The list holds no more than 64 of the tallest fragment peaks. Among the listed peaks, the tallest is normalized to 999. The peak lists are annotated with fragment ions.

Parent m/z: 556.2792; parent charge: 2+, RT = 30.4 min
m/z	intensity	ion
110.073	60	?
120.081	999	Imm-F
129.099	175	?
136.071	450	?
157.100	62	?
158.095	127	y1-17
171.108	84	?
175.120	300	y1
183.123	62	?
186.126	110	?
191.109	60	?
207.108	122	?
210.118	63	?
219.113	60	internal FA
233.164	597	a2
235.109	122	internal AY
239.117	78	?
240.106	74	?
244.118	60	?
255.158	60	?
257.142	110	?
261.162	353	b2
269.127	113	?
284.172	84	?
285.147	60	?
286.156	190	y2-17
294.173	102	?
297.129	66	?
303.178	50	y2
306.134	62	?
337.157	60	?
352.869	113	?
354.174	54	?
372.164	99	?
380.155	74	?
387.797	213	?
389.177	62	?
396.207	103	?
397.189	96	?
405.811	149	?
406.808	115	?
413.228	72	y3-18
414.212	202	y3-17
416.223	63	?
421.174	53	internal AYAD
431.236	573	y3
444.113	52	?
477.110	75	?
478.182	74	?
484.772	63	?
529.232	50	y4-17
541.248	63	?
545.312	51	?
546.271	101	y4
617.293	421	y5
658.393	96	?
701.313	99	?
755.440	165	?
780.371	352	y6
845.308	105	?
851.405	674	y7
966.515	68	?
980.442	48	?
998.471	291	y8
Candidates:
1) IFAYADQQR (prob. 0.99)
Matched intensity: 57%
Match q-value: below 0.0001
From protein: Catalase (Cgl0255, Q8NTQ1)
Residues: 336-344
Taxon: Corynebacterium glutamicum
Residues the ladder does not order: none

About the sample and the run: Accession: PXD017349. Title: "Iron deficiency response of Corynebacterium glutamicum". Material from Corynebacterium glutamicum ATCC 13032 was analysed. Sample conditions: strain: ATCC 13032; genotype: wild type; material: cells; medium: glucose minimal medium; time: late exponential phase; treatment: regular iron; dose: 36 µM iron. The peptides result from digestion with trypsin. Instrument = TripleTOF 6600.